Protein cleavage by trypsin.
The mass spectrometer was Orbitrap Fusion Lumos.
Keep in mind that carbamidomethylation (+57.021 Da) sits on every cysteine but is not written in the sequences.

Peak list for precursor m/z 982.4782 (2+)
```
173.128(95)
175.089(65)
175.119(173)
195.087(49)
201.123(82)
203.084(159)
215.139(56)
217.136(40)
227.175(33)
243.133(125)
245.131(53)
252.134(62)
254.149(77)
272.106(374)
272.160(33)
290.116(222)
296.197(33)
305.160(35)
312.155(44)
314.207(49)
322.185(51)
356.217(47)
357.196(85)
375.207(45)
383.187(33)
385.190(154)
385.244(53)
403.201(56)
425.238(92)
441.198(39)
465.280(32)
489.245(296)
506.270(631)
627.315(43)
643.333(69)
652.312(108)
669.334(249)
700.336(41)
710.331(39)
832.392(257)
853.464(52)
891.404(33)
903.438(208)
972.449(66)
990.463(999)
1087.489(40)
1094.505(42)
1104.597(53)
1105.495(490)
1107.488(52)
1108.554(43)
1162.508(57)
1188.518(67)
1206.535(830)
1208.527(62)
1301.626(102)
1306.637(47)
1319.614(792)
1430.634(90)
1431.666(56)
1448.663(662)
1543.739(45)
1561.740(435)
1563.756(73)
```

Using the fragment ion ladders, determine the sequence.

Since the precursor at m/z 982.4782 has charge 2+, its neutral mass is 1962.942 Da.

y series, read from the C-terminus, starting from water plus a proton (19.018):
y1 175.119: +156.101 = R
y2 322.185: +147.066 = F
y4 506.270: +184.085 = a gap that fits P + S (order open)
y5 669.334: +163.064 = Y
y6 832.392: +163.058 = Y
y7 903.438: +71.046 = A
y8 990.463: +87.025 = S
y9 1105.495: +115.032 = D
y10 1206.535: +101.040 = T
y11 1319.614: +113.079 = L/I
y12 1448.663: +129.049 = E
y13 1561.740: +113.077 = L/I
The gap from the last y ion to the whole peptide (MH+) is 402.21, which corresponds to a gap that this step does not resolve

Reading the b ions from the N-terminus, with a proton (1.007) as the start:
b2 203.084: +202.077 = a gap that fits A + M, or D + S, or T + T (order open)
b3 290.116: +87.032 = S
b4 403.201: +113.085 = L/I

These steps get as far as <gap 202.077>SLLELTDSAYY<gap 184.085>FR, leaving the gaps open. Any L could be I.

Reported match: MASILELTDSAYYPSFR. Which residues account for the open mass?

Gap 202.077 -> MA (202.078)
Gap 184.085 -> PS (184.085)
The whole peptide comes to 1962.940 Da, against 1962.942 measured.

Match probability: 0.99
Peak labels: 990.463 y8+; 1206.535 y10+; 1319.614 y11+; 1448.663 y12+; 506.270 y4+; 1105.495 y9+; 1561.740 y13+; 272.106 b3-H2O+; 489.245 y4-NH3+; 832.392 y6+; 669.334 y5+; 290.116 b3+; 903.438 y7+; 175.119 y1+; 203.084 b2+; 385.190 b4-H2O+; 243.133 int. LE; 652.312 y5-NH3+; 1301.626 y11-H2O+; 173.128 int. SI-CO; 1430.634 y12-H2O+; 201.123 int. SI; 254.149 int. ASI-H2O; 1188.518 y10-H2O+; 972.449 y8-H2O+; 175.089 a2+; 215.139 int. LT; 403.201 b4+; 385.244 int. ASIL; 322.185 y2+; 314.207 int. SIL; 356.217 int. ILE; 375.207 a4+; 1543.739 y13-H2O+; 627.315 b6-H2O+; 1087.489 y9-H2O+; 305.160 y2-NH3+; 296.197 int. SIL-H2O; 227.175 int. IL; 272.160 int. ASI